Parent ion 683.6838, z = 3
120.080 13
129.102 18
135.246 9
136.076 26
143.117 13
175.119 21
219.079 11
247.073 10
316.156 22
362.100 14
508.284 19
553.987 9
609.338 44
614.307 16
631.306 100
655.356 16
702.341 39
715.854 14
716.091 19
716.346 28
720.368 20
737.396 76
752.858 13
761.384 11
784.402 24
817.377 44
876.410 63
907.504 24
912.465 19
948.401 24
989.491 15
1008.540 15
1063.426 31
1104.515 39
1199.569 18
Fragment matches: 136.076 = imm Y, 175.119 = y1, 508.284 = y4, 609.338 = y5, 655.356 = b5, 720.368 = y6-NH3, 737.396 = y6, 784.402 = b6, 907.504 = y8, 912.465 = b7, 1008.540 = y9, 1199.569 = b10
Likeliest peptide: LYHQLEQETGIQTGYLR - 99%
Modifications: none | Precursor mass error: -1.5 ppm | Backbone bonds with an ion: 10 of 16 | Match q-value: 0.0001 | Source protein: Pyruvate dehydrogenase phosphatase regulatory subunit, mitochondrial (Pdpr, Q7TSQ8) | Protein positions: 107-123 | Taxon: Mus musculus | Observed mass: 2048.030 Da | Order not shown by the fragments: L1-L5, G14-L16
Further peaks fit a co-eluting peptide: KVQEEFDIDMDAPETER (3+, m/z 684.64): 631.306 = y5, 702.341 = y6, 761.384 = b6, 876.410 = b7, 989.491 = b8

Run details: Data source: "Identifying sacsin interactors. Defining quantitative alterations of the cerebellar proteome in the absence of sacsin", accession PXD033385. Organisms in this study: Homo sapiens and Mus musculus. Recorded for this sample: strain: C57BL/6; material: cerebellum; genotype: Sacs knockout; extract: whole tissue lysate (8 M urea); method: Orbitrap Exploris 480. The protease here was trypsin. Fragmentation by HCD.